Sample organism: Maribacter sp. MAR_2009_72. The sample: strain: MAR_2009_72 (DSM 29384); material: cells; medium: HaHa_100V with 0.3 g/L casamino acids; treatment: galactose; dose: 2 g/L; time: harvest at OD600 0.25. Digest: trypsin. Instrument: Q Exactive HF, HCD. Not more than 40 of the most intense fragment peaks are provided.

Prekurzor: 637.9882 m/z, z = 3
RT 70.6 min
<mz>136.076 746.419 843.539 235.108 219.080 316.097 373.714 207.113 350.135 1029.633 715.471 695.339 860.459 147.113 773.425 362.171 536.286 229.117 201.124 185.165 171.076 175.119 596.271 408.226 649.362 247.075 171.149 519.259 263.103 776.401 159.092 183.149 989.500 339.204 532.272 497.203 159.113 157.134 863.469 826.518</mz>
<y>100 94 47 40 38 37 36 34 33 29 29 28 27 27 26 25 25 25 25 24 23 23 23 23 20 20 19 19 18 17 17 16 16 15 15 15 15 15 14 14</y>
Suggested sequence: YADFVVVEENPLQNFK, probability 99%
Modified residues: none
Chemical formula: C89H130N20O27
Share of listed intensity explained: 62%
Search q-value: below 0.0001
Observed mass: 1910.943 Da
Residues the ladder does not order: Y1-A2, V7-E8, N14-F15
Peaks accounted for:
136.076 → Imm-Y
746.419 → y6
235.108 → b2
373.714 → y6++
207.113 → a2
350.135 → b3
695.339 → b6
860.459 → y7
147.113 → y1
362.171 → DFV internal
536.286 → y4
229.117 → VE internal
201.124 → VE-CO internal
596.271 → b5
408.226 → y3
649.362 → y5
519.259 → y4-NH3
263.103 → DF internal
776.401 → b7-H2O
989.500 → y8
339.204 → PLQ internal
497.203 → b4